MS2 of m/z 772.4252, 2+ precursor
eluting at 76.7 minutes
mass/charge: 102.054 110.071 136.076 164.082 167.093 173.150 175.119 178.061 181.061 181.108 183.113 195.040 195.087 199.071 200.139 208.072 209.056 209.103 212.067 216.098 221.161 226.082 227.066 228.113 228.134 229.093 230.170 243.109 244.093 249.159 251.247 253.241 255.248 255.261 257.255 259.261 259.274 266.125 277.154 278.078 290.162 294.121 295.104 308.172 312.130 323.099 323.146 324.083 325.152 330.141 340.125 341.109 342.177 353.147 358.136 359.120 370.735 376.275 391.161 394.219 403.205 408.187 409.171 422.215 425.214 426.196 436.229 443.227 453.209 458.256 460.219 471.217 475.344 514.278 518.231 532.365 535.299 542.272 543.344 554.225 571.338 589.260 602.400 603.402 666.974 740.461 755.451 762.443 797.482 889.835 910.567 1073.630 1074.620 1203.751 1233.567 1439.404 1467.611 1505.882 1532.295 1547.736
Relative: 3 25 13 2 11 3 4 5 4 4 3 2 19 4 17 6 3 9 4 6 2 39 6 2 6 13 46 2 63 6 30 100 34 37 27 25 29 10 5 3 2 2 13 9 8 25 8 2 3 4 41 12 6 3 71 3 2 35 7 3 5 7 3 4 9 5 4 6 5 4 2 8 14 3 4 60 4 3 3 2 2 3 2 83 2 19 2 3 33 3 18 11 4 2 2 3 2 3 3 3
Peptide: ENNIYLGHAGVK(+229.16)
P(correct): 0.99
Other candidates: none
Modifications: a TMT 6/10/11-plex tag on K12 | Monoisotopic mass: 1542.8357 Da | Share of listed intensity explained: 60% | Bonds covered: 10 of 11 | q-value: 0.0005 | Stretches of unproven order: E1-N2
Marked peaks: 603.402 [y4], 358.136 [b3], 244.093 [b2], 532.365 [y3], 230.170 [cleaved tag], 340.125 [b3-H2O], 226.082 [b2-H2O], 376.275 [y1], 797.482 [y6], 110.071 [Imm-H], 195.087 [int GH], 740.461 [y5], 910.567 [y7], 200.139 [int NI-CO], 475.344 [y2], 136.076 [Imm-Y], 229.093 [int NN], 341.109 [b3-NH3], 167.093 [int GH-CO], 1073.630 [y8], 266.125 [int GHA], 209.103 [int HA], 308.172 [int LGH], 323.146 [int GHAG], 471.217 [b4], 228.134 [int NI], 443.227 [a4], 249.159 [int IY-CO], 216.098 [a2], 227.066 [b2-NH3], 342.177 [int NNI], 277.154 [int IY], 453.209 [b4-H2O], 181.108 [int HA-CO], 330.141 [a3], 102.054 [a1]

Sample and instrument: The sample analysed here came from Mytilus galloprovincialis. Digestion: trypsin. These spectra were measured on LTQ Orbitrap Elite.